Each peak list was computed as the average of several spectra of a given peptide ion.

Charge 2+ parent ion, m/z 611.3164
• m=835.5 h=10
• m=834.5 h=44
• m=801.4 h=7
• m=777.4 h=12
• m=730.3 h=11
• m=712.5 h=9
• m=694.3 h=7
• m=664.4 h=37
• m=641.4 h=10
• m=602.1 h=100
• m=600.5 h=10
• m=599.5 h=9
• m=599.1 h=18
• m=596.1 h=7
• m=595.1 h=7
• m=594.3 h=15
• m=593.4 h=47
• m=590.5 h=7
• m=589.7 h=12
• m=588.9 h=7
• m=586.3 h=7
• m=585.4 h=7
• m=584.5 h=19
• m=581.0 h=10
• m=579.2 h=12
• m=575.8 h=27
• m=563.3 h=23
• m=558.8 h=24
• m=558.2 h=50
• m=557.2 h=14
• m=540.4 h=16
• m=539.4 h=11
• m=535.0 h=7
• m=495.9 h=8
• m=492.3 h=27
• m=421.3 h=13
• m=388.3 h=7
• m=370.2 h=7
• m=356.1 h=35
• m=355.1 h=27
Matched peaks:
mz,ion
421.3,y(3)+ +VM[+15.9949]R
492.3,y(4)+ +A
563.3,y(5)+ +A
664.4,y(6)+ +T
777.4,y(7)+ +L
834.5,y(8)+ +G
495.9,y(10)++ +GV
539.4,y(11)++ +S
388.3,b(5)+
558.2,b(7)+ +GL
730.3,b(9)+ +TA
801.4,b(10)+ +A
370.2,b(5)-H2O+
641.4,b(8)-H2O+
602.1,p-H2O++
835.5,y(8)+ isotope
Candidate: GSSGVGLTAAVM[+15.9949]R
Assignment confidence: confident
Mods: oxidation on M12
Monoisotopic mass: 1220.6183 Da
Share of listed intensity explained: 51%
Protein match: DNA replication licensing factor mcm7 (mcm7, O75001)
Protein's organism: Schizosaccharomyces pombe
Residues the ladder does not order: G1-S2, G4-V5, V11-R13

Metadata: In terms of species, the sample is from Schizosaccharomyces pombe. Fragmentation was carried out by CID. Fragments were measured at unit resolution, so match them within 0.5 m/z.